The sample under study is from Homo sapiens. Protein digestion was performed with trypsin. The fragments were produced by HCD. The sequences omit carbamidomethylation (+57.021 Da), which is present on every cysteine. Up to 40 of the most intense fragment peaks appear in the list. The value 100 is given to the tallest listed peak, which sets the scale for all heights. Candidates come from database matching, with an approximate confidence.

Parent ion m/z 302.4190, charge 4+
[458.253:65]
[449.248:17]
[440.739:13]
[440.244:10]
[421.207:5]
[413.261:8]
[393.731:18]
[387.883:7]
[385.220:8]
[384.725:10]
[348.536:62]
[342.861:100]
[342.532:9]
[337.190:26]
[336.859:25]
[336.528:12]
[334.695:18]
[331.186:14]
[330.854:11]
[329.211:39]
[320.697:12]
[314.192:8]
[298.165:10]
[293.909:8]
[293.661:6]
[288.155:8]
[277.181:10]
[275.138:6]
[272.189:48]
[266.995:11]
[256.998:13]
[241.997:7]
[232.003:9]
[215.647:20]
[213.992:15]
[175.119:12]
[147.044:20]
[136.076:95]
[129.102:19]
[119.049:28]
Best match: YKEENLVRR
Posterior probability: 99%
Other possibilities: n/a
Calculated monoisotopic mass: 1205.6517 Da
Backbone bonds with an ion: 7 of 8
Source protein: Mechanosensitive cation channel TMEM63A (TMEM63A, O94886)
Location: 220-228
Taxon: Homo sapiens
Measured neutral mass: 1205.647 Da
Fragment annotation:
- y1 +R, 175.12
- y3²⁺ +VR, 215.65
- y4²⁺ +L, 272.19
- y5²⁺ +N, 329.21
- y6²⁺ +E, 393.73
- y7²⁺ +E, 458.25
- y8³⁺ +K, 348.54
- b3 +YKE, 421.21
- y2-NH3, 314.19
- y3-NH3, 413.26
- y5-NH3²⁺, 320.70
- y6-H2O²⁺, 384.73
- y6-NH3²⁺, 385.22
- y7-H2O²⁺, 449.25
- b2-NH3, 275.14
- p-NH3⁴⁺, 298.17
- imm(Y), 136.08